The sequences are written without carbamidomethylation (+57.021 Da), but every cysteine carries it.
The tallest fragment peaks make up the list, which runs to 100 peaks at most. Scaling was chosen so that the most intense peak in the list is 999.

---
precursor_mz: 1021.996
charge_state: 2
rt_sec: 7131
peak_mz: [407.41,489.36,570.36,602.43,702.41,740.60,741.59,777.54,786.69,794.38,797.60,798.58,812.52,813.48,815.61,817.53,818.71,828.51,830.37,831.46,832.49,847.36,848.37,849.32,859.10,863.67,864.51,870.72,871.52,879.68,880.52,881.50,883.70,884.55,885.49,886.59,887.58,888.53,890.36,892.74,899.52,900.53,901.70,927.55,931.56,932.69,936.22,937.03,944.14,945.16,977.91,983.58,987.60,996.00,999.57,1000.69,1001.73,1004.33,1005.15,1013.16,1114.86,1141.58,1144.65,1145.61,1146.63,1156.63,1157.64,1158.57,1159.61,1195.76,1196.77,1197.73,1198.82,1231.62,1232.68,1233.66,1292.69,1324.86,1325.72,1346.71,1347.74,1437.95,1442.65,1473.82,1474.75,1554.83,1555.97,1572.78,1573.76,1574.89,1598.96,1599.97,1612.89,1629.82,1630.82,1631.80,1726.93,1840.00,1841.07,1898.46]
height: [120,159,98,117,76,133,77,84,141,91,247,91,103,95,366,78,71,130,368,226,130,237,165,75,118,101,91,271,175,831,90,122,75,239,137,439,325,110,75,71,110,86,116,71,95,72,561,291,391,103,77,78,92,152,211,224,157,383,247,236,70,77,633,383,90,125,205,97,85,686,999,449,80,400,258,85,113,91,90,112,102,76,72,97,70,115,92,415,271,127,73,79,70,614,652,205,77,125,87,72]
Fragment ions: 407.41 y3; 570.36 y4; 740.60 y6; 797.60 y7; 884.55 y8; 1144.65 y10; 1231.62 y11; 1346.71 y12; 1572.78 y14; 1629.82 y15; 815.61 y15++; 879.68 y16++; 936.22 y17++; 812.52 b8; 899.52 b9; 1473.82 b15; 1554.83 y14-H2O; 1612.89 y15-NH3; 794.38 b8-H2O; 881.50 b9-H2O; 1141.58 b11-H2O; 1013.16 precursor-H2O++; 741.59 y6 13C; 798.58 y7 13C; 885.49 y8 13C; 1145.61 y10 13C; 1232.68 y11 13C; 1347.74 y12 13C; 1474.75 b15 13C; 1555.97 y14-H2O 13C; 1573.76 y14 13C; 1630.82 y15 13C
Peptide call: ATIQGPEDSPYSGGLYFLK (0.90)
PTMs: none
Theoretical neutral mass: 2041.9997 Da
Matched intensity: 41%
Bond coverage: 12 of 18
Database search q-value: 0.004
Stretches of unproven order: A1-T2, P6-E7, P10-Y11, G14-L15, F17-K19

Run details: Sample source (organism): Magallana gigas. Conditions of this sample: material: gill mitochondria; extract: phosphoprotein-enriched mitochondrial proteins. Peptides were generated by digestion with trypsin. Spectra were acquired by CID fragmentation. Expect fragment mass errors of up to 0.5 m/z.